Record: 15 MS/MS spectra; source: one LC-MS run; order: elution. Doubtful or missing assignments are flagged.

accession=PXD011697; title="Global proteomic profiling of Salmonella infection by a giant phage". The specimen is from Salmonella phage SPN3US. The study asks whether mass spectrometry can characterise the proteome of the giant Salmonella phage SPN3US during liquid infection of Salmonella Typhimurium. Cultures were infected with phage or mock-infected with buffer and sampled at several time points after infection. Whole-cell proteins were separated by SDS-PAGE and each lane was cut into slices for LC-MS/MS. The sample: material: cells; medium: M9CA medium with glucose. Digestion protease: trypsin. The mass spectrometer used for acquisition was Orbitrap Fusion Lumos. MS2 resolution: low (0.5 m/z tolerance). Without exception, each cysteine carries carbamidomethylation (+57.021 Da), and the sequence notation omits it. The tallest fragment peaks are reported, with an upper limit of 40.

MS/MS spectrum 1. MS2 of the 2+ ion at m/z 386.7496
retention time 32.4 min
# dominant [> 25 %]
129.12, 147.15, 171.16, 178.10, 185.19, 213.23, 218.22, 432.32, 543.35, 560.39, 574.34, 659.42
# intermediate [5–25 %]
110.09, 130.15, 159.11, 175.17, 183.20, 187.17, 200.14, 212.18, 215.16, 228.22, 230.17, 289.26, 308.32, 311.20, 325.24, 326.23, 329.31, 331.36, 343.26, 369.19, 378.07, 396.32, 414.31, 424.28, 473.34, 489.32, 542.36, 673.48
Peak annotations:
147.15,y1
218.22,y2
331.36,y3
432.32,y4
560.39,y5
659.42,y6
213.23,b2
129.12,y1-H2O
200.14,y2-H2O
542.36,y5-H2O
543.35,y5-NH3
424.28,b4-H2O
185.19,a2
414.31,y4-H2O or a4
378.07,parent-H2O(2+)
Possible peptides:
1. IVQTIAK [high]
Formula: C35H65N9O10

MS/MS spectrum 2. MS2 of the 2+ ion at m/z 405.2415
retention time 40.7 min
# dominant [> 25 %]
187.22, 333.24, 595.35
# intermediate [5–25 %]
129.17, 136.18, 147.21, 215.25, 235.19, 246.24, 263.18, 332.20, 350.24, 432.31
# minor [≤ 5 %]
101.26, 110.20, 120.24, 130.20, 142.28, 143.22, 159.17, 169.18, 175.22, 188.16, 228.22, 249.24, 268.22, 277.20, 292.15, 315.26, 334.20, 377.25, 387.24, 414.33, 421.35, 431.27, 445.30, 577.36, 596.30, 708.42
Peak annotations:
147.21,y1
246.24,y2
333.24,y3
432.31,y4
595.35,y5
708.42,y6
215.25,b2
129.17,y1-H2O
187.22,a2
350.24,a3
136.18,imm Y
596.30,y5 13C
Possible peptides:
1. TLYVSVK [high]
Formula: C38H64N8O11

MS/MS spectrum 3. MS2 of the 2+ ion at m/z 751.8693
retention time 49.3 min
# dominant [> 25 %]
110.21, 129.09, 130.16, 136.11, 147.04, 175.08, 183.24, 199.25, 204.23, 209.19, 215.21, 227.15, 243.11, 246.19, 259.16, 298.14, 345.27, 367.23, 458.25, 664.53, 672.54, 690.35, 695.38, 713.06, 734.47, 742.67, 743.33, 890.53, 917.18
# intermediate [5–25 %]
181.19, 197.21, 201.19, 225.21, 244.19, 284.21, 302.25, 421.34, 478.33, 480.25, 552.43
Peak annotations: -
Possible peptides: none found

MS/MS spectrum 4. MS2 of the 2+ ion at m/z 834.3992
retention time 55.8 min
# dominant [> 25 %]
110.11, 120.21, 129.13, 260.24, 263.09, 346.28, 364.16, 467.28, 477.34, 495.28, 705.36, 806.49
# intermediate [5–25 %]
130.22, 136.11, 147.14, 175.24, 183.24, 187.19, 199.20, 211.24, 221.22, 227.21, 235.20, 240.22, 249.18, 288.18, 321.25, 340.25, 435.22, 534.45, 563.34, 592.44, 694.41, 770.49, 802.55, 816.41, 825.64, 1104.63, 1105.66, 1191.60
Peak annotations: -
Possible peptides: no peptide assigned

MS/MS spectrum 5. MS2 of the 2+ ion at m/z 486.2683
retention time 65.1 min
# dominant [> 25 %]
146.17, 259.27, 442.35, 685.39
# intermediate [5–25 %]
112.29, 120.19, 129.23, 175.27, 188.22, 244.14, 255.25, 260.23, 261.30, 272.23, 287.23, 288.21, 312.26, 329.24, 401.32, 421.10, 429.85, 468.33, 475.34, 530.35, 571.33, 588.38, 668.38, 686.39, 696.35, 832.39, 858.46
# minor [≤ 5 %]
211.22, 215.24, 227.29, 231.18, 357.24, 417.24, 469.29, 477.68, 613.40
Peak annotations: -
Possible peptides: not identified

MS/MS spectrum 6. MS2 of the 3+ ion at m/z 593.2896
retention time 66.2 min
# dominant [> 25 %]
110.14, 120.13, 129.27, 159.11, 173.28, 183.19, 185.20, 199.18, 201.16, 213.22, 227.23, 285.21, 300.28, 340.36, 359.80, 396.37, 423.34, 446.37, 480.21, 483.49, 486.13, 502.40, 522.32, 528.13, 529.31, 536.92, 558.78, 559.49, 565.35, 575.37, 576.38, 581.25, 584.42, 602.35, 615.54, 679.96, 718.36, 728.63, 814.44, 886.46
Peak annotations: -
Possible peptides: no reliable match

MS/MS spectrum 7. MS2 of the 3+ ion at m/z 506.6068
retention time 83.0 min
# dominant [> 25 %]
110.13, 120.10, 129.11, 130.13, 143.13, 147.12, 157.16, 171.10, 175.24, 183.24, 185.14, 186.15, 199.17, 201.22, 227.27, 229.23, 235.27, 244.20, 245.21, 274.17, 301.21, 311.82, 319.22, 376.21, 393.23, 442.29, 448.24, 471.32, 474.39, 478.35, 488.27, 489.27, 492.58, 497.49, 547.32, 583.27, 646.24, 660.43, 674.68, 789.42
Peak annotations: -
Possible peptides: no reliable match

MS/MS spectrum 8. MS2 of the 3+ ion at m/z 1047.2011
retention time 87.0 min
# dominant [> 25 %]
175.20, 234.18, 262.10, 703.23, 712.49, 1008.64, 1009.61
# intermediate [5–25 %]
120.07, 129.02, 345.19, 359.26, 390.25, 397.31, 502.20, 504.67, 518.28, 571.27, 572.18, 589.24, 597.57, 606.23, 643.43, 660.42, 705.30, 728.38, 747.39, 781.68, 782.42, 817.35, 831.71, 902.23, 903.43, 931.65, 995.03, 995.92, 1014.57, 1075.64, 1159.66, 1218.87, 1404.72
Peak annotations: -
Possible peptides: none found

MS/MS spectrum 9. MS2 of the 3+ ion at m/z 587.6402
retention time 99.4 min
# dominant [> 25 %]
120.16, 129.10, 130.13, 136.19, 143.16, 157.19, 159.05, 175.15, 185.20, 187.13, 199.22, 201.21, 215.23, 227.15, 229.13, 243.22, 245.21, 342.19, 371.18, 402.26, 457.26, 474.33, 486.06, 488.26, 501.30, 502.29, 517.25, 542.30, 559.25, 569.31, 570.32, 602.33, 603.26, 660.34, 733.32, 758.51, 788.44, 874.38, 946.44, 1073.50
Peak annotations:
175.15,y1
402.26,y3
130.13,b1
229.13,b2
660.34,b6
874.38,b8
559.25,b10(2+)
758.51,b13(2+)
157.19,y1-H2O
201.21,a2
Possible peptides:
1. (ac)-SVTDKSLTNEEIRAR [very low]
2. DAAGQPM(ox)KNVMVKISR [very low]

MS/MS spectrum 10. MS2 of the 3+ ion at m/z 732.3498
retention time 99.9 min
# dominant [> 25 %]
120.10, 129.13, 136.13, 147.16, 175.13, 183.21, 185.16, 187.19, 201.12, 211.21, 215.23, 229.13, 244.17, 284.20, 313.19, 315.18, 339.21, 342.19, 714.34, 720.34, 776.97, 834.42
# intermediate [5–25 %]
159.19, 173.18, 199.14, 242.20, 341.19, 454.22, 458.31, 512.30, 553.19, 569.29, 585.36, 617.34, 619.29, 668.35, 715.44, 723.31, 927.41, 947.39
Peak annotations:
147.16,y1
720.34,y13(2+)
776.97,y14(2+)
927.41,y17(2+)
229.13,b2
342.19,b3
129.13,y1-H2O
211.21,b2-H2O
512.30,b5-H2O
201.12,a2
136.13,imm Y
Possible peptides:
1. DIITSIIDGGMEYDHASVMK [fairly high]
Formula: C94H151N23O33S2

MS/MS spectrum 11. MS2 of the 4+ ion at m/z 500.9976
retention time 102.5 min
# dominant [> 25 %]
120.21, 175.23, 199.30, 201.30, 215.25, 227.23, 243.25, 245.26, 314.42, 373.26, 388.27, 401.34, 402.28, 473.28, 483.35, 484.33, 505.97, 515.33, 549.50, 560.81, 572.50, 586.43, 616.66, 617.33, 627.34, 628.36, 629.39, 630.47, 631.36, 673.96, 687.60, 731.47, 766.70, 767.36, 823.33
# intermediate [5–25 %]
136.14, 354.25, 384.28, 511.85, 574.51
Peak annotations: -
Possible peptides: no peptide assigned

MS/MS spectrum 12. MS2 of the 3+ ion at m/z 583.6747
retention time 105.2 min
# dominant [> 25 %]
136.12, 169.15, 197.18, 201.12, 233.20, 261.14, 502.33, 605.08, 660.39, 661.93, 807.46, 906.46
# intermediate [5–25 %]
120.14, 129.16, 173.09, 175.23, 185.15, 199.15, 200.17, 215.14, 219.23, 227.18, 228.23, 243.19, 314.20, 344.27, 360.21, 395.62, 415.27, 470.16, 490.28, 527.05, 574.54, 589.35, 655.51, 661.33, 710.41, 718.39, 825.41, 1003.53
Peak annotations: -
Possible peptides: no reliable match

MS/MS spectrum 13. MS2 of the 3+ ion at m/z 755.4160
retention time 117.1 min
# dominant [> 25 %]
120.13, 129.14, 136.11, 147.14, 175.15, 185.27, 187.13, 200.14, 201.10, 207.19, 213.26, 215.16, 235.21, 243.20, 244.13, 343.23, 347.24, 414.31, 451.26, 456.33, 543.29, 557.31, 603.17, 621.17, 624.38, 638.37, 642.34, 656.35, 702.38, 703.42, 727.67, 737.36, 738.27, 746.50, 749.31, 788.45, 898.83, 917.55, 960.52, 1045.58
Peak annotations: -
Possible peptides: no reliable match

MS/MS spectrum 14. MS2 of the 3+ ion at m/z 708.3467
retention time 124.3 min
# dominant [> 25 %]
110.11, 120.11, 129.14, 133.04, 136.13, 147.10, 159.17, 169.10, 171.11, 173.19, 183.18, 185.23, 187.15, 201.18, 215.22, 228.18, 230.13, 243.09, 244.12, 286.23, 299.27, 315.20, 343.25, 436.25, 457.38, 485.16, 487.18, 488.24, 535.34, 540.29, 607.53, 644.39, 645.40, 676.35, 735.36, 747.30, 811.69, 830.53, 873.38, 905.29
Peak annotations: -
Possible peptides: unidentified

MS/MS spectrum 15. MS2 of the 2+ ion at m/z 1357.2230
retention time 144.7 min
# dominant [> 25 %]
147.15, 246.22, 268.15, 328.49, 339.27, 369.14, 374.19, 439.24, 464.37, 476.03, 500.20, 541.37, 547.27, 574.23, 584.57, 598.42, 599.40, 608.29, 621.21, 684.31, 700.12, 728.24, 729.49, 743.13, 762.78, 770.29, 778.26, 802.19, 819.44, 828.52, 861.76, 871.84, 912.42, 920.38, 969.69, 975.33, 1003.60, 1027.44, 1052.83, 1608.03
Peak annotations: -
Possible peptides: not identified